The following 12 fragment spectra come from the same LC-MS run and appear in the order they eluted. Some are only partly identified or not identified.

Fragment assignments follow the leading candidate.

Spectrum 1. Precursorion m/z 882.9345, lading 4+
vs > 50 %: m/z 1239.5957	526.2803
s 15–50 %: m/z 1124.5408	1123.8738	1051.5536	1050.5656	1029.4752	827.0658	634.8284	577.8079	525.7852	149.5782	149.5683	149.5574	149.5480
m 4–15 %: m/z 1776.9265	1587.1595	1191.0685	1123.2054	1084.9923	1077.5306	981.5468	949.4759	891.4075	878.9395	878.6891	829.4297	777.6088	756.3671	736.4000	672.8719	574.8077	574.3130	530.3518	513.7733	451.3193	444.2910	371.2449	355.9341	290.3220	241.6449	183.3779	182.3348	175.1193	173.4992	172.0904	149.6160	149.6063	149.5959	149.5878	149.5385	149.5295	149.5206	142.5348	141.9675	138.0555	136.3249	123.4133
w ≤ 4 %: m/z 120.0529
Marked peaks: 175.1193 y1 +R | 371.2449 y3 +PV | 513.7733 y10^2 | 577.8079 y11^2 +Q | 634.8284 y12^2 +N | 756.3671 y15^2 +GAD | 1191.0685 y23^2 | 1239.5957 y24^2 +P | 1051.5536 b6 | 526.2803 b6^2 | 574.8077 b7^2 +P | 672.8719 b9^2 +PV | 878.6891 precursor-NH3^4 | 878.9395 precursor-NH3^4+i
Rank 1: (+304.21)-RPQYSN(+0.98)PPVQGEVMEGADNQGAGEQGRPVR
How sure: likely
Other possibilities: n/a

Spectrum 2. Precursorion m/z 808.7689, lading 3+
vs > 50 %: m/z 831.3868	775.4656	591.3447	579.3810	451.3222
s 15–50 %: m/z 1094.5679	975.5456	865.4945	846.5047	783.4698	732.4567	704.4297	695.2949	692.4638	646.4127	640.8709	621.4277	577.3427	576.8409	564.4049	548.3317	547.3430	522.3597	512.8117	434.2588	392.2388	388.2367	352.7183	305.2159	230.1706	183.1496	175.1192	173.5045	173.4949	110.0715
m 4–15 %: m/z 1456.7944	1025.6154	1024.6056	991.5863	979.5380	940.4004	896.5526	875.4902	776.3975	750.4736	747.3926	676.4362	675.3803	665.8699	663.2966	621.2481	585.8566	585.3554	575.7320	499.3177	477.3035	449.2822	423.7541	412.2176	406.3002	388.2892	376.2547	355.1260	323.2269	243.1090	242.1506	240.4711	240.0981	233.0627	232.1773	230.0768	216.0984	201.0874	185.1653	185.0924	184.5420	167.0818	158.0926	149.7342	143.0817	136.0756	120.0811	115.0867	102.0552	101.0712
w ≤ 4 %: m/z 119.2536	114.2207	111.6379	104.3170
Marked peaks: 451.3222 y1 +K(+304.21) | 564.4049 y2 +L | 621.4277 y3 +G | 750.4736 y4 +E | 865.4945 y5 +D | 979.5380 y6 +N | 1094.5679 y7 +D | 376.2547 b1 +(+304.21)-A | 591.3447 b3 +SQ | 704.4297 b4 +I | 775.4656 b5 +A | 846.5047 b6 +A | 975.5456 b7 +E | 732.4567 y4-H2O | 676.4362 a4 | 101.0712 immonium Q | 102.0552 immonium E | 305.2159 whole tag
Rank 1: (+304.21)-ASQIAAEQNLDNDEGLK(+304.21)
How sure: near certain
Other possibilities: n/a
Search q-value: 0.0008

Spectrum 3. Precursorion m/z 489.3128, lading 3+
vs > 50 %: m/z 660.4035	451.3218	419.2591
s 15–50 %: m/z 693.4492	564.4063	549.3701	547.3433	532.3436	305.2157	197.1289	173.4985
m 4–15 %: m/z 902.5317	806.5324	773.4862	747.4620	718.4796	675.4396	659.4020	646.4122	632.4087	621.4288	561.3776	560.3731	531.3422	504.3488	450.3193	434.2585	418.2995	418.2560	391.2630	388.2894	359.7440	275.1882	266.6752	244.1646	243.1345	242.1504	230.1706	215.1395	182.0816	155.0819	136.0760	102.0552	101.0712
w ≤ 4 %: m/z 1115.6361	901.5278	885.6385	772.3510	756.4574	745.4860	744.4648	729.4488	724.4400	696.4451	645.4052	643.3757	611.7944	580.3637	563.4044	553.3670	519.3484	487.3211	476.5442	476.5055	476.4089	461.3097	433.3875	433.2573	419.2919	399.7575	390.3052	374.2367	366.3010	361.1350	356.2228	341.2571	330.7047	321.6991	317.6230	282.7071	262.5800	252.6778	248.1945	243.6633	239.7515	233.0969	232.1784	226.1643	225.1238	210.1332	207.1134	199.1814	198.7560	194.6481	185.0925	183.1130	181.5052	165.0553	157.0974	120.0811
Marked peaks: 451.3218 y1 +K(+304.21) | 226.1643 y1^2 | 564.4063 y2 +I | 282.7071 y2^2 | 621.4288 y3 +G | 718.4796 y4 +P | 359.7440 y4^2 | 434.2585 b1 +(+304.21)-E | 547.3433 b2 +L | 747.4620 b4 +LS | 901.5278 b6 +PG | 729.4488 b4-H2O | 519.3484 a2 | 102.0552 immonium E | 305.2157 whole tag | 902.5317 b6+i
Rank 1: (+304.21)-ELLSPGIK(+304.21) at M+1
How sure: very likely
Other possibilities: n/a
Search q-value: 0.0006

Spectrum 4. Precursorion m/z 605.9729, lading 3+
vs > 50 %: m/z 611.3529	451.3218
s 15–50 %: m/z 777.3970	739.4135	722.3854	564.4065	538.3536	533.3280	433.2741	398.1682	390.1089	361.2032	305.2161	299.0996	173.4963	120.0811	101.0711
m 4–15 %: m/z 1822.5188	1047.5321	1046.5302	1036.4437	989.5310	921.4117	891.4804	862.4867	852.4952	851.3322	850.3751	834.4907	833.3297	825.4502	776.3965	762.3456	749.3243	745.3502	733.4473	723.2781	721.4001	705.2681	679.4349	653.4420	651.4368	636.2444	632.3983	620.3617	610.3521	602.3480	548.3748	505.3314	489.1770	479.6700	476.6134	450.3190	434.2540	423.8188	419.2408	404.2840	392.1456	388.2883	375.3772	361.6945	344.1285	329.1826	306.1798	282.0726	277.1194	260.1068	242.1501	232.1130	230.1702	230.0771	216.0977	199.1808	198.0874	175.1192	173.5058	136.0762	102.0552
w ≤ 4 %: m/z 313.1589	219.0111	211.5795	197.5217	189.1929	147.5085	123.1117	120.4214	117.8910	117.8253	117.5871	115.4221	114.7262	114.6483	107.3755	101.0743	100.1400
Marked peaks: 451.3218 y1 +K(+304.21) | 611.3529 y2 +C(+57.02) | 306.1798 y2^2 | 739.4135 y3 +Q | 852.4952 y4 +L | 230.0771 b2 +ND | 390.1089 b3 +C(+57.02) | 489.1770 b4 +V | 636.2444 b5 +F | 723.2781 b6 +S | 851.3322 b7 +Q | 721.4001 y3-H2O | 722.3854 y3-NH3 | 361.6945 y3-NH3^2 | 705.2681 b6-H2O | 833.3297 b7-H2O | 329.1826 internal-SQL | 101.0711 immonium Q | 120.0811 immonium F | 305.2161 whole tag
Rank 1: NDC(+57.02)VFSQLLQC(+57.02)K(+304.21)
How sure: near certain
Other possibilities: n/a
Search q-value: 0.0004

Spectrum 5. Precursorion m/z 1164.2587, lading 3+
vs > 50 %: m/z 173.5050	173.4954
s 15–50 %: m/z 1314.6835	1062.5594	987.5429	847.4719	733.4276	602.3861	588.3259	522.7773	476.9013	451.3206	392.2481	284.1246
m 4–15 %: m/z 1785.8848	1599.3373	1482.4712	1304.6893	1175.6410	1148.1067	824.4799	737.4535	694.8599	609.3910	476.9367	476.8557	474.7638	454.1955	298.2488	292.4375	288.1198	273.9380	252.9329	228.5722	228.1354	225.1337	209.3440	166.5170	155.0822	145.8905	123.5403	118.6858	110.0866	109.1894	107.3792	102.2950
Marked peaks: 451.3206 y1 +K(+304.21) | 609.3910 y3 +SA | 737.4535 y4 +Q | 824.4799 y5 +S | 987.5429 y6 +Y | 1314.6835 y9 +PTE | 1785.8848 y14 | 392.2481 b1 +(+304.21)-S | 602.3861 b3 +PI | 733.4276 b4 +M | 847.4719 b5 +N | 1062.5594 b7 +TN | 1175.6410 b8 +L | 1304.6893 b9 +E | 284.1246 internal-PGE | 288.1198 internal-ETG
Rank 1: (+304.21)-SPIMNTNLETGELPGESTPTEYSQSAK(+304.21) at M+1
How sure: near certain
Other possibilities: n/a
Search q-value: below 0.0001

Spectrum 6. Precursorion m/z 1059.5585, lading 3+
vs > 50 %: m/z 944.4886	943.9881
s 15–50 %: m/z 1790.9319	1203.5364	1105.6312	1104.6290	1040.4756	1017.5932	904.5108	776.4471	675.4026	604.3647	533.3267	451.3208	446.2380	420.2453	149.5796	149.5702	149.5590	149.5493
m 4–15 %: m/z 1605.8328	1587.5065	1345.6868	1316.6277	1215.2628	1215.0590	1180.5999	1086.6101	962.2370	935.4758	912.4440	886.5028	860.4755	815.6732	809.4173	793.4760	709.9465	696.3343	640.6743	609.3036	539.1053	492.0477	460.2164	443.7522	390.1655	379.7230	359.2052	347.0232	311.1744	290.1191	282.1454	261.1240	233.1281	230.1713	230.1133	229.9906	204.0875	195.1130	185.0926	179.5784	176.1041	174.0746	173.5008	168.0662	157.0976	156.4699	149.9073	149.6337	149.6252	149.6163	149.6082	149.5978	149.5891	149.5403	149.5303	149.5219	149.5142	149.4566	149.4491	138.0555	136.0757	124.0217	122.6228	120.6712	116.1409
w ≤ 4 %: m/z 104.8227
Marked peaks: 359.2052 y3 +PSR | 446.2380 y4 +S | 609.3036 y5 +Y | 696.3343 y6 +S | 809.4173 y7 +L | 1180.5999 y11 | 1605.8328 y15 | 943.9881 y18^2 +PPS | 420.2453 b1 +(+304.21)-D | 533.3267 b2 +L | 604.3647 b3 +A | 675.4026 b4 +A | 776.4471 b5 +T | 904.5108 b6 +Q | 1017.5932 b7 +I | 1104.6290 b8 +S | 935.4758 y18-NH3^2 | 886.5028 b6-H2O | 1086.6101 b8-H2O | 282.1454 internal-PSP | 136.0757 immonium Y | 944.4886 y18^2+i | 1105.6312 b8+i
Rank 1: (+304.21)-DLAATQISPSPPSPSIQGQSVLSYSPSR at M+2
How sure: near certain
Other possibilities: n/a
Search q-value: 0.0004

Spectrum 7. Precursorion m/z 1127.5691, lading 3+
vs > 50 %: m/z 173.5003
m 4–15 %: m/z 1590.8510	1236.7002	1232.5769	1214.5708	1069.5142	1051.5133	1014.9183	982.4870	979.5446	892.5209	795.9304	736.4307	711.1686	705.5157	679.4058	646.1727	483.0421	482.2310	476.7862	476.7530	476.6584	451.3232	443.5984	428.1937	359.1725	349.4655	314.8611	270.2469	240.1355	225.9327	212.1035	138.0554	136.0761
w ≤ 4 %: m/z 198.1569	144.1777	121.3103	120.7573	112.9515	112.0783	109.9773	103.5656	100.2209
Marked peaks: 451.3232 y1 +K(+304.21) | 679.4058 y5 | 736.4307 y6 +G | 892.5209 y8 +GV | 979.5446 y9 +S | 1236.7002 y12 +GLS | 1590.8510 y16 | 795.9304 y16^2 | 982.4870 b6 | 1069.5142 b7 +S | 1232.5769 b8 +Y | 1051.5133 b7-H2O | 1214.5708 b8-H2O | 240.1355 internal-PAA | 359.1725 internal-PNF | 136.0761 immonium Y
Rank 1: (+304.21)-EQESGFSYPNFSIPAAN(+0.98)GLSSGVGGGGGK(+304.21)
How sure: very likely
Other possibilities: n/a

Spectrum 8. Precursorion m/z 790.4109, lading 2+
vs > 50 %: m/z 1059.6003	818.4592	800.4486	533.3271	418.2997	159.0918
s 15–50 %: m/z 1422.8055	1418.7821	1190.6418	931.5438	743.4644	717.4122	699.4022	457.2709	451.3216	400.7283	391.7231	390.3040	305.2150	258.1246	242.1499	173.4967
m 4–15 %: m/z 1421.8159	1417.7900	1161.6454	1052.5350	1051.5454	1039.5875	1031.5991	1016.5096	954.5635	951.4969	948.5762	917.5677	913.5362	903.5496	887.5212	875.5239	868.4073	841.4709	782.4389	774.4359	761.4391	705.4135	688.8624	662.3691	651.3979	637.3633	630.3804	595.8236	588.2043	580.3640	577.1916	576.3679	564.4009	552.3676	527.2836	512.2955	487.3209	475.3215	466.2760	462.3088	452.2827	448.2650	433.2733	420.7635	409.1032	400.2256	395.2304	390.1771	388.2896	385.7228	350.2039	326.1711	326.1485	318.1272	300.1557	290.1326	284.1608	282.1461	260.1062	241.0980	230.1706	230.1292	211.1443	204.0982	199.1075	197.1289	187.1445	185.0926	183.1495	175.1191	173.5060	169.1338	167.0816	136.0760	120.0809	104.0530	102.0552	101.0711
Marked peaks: 204.0982 y2 +AN | 390.1771 y3 +W | 418.2997 b1 +(+304.21)-I | 533.3271 b2 +D | 630.3804 b3 +P | 717.4122 b4 +S | 818.4592 b5 +T | 931.5438 b6 +L | 1059.6003 b7 +Q | 1190.6418 b8 +M | 699.4022 b4-H2O | 800.4486 b5-H2O | 913.5362 b6-H2O | 390.3040 a1 | 903.5496 a6 | 167.0816 internal-PS-H2O | 185.0926 internal-PS | 230.1292 internal-WA-CO | 242.1499 internal-LQ | 258.1246 internal-WA | 260.1062 internal-QM | 290.1326 internal-MW-CO | 318.1272 internal-MW | 527.2836 internal-PSTLQ | 101.0711 immonium Q | 104.0530 immonium M | 159.0918 immonium W | 305.2150 whole tag
Rank 1: (+304.21)-IDPSTLQMWAN
How sure: near certain
Other possibilities: n/a
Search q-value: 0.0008

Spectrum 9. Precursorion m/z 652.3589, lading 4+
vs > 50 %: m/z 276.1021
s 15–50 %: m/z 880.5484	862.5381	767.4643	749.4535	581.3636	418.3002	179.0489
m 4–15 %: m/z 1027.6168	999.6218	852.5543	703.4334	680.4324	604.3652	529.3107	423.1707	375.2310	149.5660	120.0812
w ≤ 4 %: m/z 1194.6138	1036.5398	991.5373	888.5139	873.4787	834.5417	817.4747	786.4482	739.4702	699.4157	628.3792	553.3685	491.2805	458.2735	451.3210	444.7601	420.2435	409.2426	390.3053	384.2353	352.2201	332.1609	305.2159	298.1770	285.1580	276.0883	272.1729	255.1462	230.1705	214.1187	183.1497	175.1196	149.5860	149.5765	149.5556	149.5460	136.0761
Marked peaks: 175.1196 y1 +R | 272.1729 y2 +P | 458.2735 y4 +SV | 529.3107 y5 +A | 628.3792 y6 +V | 699.4157 y7 +A | 786.4482 y8 +S | 873.4787 y9 +S | 1036.5398 y10 +Y | 1194.6138 y12 +SA | 420.2435 b1 +(+304.21)-D | 491.2805 b2 +A | 604.3652 b3 +L | 703.4334 b4 +V | 817.4747 b5 +N | 888.5139 b6 +A | 255.1462 y2-NH3 | 136.0761 immonium Y | 305.2159 whole tag
Rank 1: (+304.21)-DALVNAVVDPLSAYSSAVASVPR at M+1
How sure: very likely
Other possibilities: n/a
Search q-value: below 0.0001

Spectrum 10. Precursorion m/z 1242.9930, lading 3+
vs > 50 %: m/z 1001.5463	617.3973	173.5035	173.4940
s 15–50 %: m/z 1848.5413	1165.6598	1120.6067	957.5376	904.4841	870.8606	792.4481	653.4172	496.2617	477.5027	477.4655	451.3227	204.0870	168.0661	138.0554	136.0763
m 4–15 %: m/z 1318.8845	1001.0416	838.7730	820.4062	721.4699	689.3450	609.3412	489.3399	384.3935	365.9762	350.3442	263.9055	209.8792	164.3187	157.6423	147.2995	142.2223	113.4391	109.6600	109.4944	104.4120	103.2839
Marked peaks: 451.3227 y1 +K(+304.21) | 653.4172 y3 +TT | 1165.6598 y8 | 904.4841 y14^2 | 1001.5463 y16^2 +PP | 489.3399 b2 +(+304.21)-AI | 617.3973 b3 +Q | 957.5376 b7 | 1120.6067 b8 +Y | 496.2617 internal-PPIGM | 136.0763 immonium Y
Rank 1: (+304.21)-AIQPDAGYYNDLVPPIGMLNNPMNAVTTK(+304.21) at M+1
How sure: very likely
Other possibilities: n/a
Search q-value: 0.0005

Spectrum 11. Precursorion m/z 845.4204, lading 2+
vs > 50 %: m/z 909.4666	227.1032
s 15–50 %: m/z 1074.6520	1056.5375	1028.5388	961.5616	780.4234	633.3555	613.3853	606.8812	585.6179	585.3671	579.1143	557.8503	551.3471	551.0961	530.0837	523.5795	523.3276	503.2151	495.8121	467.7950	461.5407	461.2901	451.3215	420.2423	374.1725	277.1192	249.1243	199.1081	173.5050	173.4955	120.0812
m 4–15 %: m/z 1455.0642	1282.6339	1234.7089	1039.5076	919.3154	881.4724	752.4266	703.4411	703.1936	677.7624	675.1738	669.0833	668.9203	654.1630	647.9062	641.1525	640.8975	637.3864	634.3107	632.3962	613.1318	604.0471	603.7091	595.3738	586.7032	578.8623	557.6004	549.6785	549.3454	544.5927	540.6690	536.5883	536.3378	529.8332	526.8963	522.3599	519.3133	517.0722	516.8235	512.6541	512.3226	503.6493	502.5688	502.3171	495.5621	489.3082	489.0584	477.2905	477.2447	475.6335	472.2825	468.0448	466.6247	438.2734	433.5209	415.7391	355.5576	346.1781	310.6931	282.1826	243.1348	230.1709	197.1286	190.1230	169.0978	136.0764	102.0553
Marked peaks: 634.3107 y5 | 420.2423 b1 +(+304.21)-D | 519.3133 b2 +V | 633.3555 b3 +N | 780.4234 b4 +F | 909.4666 b5 +E | 1056.5375 b6 +F | 1282.6339 b8 +PE | 243.1348 y2-H2O | 1039.5076 b6-NH3 | 752.4266 a4 | 881.4724 a5 | 1028.5388 a6 | 374.1725 internal-EFP | 503.2151 internal-EFPE | 102.0553 immonium E | 120.0812 immonium F
Rank 1: (+304.21)-DVNFEFPEFQ(+0.98)L
How sure: near certain
Other possibilities: n/a
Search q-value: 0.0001

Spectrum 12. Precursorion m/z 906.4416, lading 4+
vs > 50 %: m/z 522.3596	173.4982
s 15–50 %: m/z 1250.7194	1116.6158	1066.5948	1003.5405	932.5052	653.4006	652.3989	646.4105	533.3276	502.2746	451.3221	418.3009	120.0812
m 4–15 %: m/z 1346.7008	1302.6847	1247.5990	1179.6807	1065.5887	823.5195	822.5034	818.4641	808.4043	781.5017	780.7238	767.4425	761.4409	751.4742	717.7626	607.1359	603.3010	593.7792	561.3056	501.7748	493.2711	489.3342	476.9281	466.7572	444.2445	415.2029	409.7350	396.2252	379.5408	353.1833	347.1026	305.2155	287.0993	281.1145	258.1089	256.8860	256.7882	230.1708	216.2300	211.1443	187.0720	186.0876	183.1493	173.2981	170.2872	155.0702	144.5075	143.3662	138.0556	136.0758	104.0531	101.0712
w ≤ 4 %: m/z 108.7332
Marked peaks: 451.3221 y1 +K(+304.21) | 522.3596 y2 +A | 653.4006 y3 +M | 767.4425 y4 +N | 1247.5990 y8 | 418.3009 b1 +(+304.21)-L | 533.3276 b2 +D | 646.4105 b3 +L | 761.4409 b4 +N(+0.98) | 818.4641 b5 +G | 932.5052 b6 +N | 1003.5405 b7 +A | 1116.6158 b8 +L | 1302.6847 b10 +GE | 186.0876 internal-NA | 187.0720 internal-GE | 258.1089 internal-EQ | 287.0993 internal-N(+0.98)GN | 347.1026 internal-EGC(+57.02) | 101.0712 immonium Q | 104.0531 immonium M | 120.0812 immonium F | 305.2155 whole tag
Rank 1: (+304.21)-LDLN(+0.98)GNALGEEGC(+57.02)EQLQEVMDSFNMAK(+304.21) at M+1
How sure: very likely
Other possibilities: n/a

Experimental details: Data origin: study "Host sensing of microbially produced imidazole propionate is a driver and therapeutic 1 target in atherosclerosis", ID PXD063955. Derived from Mus musculus. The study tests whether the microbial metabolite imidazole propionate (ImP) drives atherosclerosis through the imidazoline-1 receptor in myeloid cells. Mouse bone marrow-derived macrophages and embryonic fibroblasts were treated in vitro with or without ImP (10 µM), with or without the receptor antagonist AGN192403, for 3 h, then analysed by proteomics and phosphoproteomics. Peptides were produced with trypsin as the protease. Mass spectrometer Orbitrap Fusion, fragmentation HCD.